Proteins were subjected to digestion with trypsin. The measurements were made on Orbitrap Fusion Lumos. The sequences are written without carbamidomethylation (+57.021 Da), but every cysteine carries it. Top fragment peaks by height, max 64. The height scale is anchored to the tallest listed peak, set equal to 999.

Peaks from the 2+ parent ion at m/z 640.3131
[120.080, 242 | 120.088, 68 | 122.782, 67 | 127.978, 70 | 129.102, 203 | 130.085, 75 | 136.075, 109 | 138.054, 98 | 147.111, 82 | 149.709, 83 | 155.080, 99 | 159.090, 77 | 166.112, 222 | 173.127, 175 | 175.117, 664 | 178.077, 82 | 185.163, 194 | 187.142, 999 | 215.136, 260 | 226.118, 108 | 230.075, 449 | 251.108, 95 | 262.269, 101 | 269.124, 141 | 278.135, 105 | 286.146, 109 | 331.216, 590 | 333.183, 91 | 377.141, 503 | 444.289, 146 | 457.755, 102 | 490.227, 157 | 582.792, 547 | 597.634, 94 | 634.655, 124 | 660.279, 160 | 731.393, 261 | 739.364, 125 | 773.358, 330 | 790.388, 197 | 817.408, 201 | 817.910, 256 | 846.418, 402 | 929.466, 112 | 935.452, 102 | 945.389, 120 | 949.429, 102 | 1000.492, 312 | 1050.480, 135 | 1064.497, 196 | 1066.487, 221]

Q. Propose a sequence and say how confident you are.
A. DNFIICADRR
Chance of being right: 99%
Next best: n/a

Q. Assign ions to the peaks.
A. {"120.080": "Imm-F", "175.117": "y1", "230.075": "b2", "331.216": "y2", "377.141": "b3", "490.227": "b4", "582.792": "y9^2+", "660.279": "y5-NH3", "773.358": "y6-NH3", "790.388": "y6"}